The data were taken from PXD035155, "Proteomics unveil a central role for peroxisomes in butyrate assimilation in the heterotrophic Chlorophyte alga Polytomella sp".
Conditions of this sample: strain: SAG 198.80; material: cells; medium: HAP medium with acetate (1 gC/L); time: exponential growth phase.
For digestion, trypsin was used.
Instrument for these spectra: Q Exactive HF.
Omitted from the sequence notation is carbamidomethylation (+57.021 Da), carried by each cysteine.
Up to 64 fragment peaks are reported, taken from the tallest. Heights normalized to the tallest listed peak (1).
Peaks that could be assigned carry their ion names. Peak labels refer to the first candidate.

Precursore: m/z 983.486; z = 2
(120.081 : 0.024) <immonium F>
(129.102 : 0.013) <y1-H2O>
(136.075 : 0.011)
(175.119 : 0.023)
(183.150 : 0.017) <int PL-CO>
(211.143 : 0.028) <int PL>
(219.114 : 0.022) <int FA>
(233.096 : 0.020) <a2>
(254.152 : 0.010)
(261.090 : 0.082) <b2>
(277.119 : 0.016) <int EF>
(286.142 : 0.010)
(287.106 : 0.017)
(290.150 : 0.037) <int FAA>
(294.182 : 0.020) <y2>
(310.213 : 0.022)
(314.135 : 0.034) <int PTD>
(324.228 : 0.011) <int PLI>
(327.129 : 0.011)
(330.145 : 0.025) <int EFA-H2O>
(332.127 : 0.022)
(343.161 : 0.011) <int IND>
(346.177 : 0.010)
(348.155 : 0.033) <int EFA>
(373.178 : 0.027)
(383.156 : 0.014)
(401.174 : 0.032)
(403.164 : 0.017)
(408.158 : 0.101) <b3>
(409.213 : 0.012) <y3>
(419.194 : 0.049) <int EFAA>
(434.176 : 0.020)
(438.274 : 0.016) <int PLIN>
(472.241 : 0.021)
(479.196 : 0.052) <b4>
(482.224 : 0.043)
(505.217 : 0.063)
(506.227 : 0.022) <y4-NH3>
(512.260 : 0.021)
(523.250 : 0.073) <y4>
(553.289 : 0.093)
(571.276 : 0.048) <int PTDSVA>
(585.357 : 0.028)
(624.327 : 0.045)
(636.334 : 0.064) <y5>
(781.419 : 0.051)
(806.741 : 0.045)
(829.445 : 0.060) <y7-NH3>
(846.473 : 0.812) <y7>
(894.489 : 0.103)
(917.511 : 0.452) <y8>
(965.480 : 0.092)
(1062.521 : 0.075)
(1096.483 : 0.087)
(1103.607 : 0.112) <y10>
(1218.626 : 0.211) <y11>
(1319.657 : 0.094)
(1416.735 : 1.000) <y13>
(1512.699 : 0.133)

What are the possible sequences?
- MEFAAPTDSVAPLINDFK (99%)

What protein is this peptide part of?
Mitochondrial ribosomal protein S6 (PPAR00522_LOCUS8703, A0A7S0YER5, Polytomella parva), residues 66 to 83.

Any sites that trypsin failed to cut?
Missed cleavages: none.

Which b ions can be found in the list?
b2, b3 and b4.

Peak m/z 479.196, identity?
m/z 479.196 is assigned as b4, that is, the first 4 residues (MEFA), charge 1+.